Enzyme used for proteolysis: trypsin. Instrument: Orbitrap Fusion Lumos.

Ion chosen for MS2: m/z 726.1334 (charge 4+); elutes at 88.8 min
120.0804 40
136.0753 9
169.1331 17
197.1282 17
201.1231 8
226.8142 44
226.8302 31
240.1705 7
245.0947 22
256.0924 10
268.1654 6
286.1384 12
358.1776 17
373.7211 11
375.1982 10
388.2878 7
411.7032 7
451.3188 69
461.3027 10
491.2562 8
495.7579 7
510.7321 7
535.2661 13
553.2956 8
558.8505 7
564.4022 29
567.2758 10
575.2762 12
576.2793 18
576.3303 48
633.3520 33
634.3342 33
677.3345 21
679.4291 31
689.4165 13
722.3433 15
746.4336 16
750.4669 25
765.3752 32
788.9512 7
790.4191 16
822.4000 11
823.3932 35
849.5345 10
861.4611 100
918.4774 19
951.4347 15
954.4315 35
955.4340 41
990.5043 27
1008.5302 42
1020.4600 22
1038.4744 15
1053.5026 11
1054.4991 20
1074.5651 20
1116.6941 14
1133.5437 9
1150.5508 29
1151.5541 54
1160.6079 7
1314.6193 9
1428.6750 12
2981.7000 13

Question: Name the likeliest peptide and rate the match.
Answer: [TMTpro]-DDVMGESLYNPM[Oxidation]LPGIVADLK[TMTpro] (0.99)

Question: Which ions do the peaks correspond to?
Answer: {"136.0753": "imm. Y", "268.1654": "int. LPG", "286.1384": "int. VAD", "358.1776": "int. PM[Oxidation]L", "451.3188": "y(1)", "535.2661": "b(2)", "553.2956": "int. PGIVAD", "558.8505": "y(8)++", "564.4022": "y(2)", "634.3342": "b(3)", "679.4291": "y(3)", "750.4669": "y(4)", "765.3752": "b(4)", "822.4000": "b(5)", "849.5345": "y(5)", "951.4347": "b(6)", "1020.4600": "b(7)-H2O", "1038.4744": "b(7)", "1116.6941": "y(8)", "1133.5437": "b(8)-H2O", "1151.5541": "b(8)", "1314.6193": "b(9)"}

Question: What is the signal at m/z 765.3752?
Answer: Peak at m/z 765.3752, assigned b(4): the first 4 residues (DDVM), charge 1+.